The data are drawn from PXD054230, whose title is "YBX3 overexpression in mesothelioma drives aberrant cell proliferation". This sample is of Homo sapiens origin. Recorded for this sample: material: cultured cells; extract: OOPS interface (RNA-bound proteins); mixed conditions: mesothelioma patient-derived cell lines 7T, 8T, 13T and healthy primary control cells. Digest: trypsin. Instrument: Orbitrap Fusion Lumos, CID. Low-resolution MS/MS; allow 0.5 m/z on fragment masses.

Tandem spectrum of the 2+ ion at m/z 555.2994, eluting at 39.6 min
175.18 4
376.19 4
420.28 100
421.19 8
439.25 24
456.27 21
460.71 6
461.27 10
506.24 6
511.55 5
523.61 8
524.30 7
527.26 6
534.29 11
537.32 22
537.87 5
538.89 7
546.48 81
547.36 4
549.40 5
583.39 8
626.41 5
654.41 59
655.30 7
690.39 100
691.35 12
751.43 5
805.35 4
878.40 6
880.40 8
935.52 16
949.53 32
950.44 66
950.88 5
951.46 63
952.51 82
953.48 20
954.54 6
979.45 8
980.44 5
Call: (tmtpro)-DYAPPSR [0.99]
Modified residues: a TMTpro tag on the N-terminus | Calculated monoisotopic mass: 1108.5838 Da | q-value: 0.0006
Interpreted peaks: y1 = 175.18, y4 = 456.27, y5 = 527.26, y6 = 690.39, b1 = 420.28, b2 = 583.39, b3 = 654.41, b4 = 751.43, b6 = 935.52, y4-17 = 439.25, a3 = 626.41, prec-18^2+ = 546.48, b1 iso1 = 421.19, b3 iso1 = 655.30, y6 iso1 = 691.35